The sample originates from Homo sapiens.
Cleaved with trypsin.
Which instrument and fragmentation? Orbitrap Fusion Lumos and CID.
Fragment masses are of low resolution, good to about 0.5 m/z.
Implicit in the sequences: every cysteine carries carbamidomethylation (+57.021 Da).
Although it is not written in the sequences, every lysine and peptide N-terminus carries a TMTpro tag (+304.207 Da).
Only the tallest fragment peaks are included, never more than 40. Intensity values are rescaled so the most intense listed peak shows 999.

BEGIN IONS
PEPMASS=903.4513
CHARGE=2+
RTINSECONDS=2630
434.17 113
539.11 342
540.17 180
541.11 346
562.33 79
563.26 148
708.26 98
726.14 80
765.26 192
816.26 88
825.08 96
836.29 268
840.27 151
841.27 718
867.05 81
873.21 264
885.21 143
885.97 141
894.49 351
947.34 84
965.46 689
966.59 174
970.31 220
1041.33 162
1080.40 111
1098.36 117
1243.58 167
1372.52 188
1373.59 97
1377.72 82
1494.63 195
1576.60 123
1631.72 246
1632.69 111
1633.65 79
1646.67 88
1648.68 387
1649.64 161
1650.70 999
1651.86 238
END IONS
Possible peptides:
#1 Q[Deamidated]EYDEAGPSIVHR (prob. 0.99)
Formula: C72[13C]7H121N19[15N]2O27; Precursor error: -2.0 ppm; Explained intensity: 58%; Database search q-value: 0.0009
Fragment matches: 434.17: b(1); 541.11: y(10)++; 563.26: b(2); 708.26: y(6) or b(3)-H2O; 726.14: b(3); 765.26: y(7); 816.26: b(12)++; 836.29: y(8); 841.27: b(4); 894.49: parent-H2O++; 947.34: y(9)-H2O; 965.46: y(9); 966.59: y(9) isotope; 970.31: b(5); 1041.33: b(6); 1080.40: y(10); 1098.36: b(7); 1243.58: y(11); 1372.52: y(12); 1373.59: y(12) isotope; 1494.63: b(11); 1631.72: b(12); 1632.69: b(12) isotope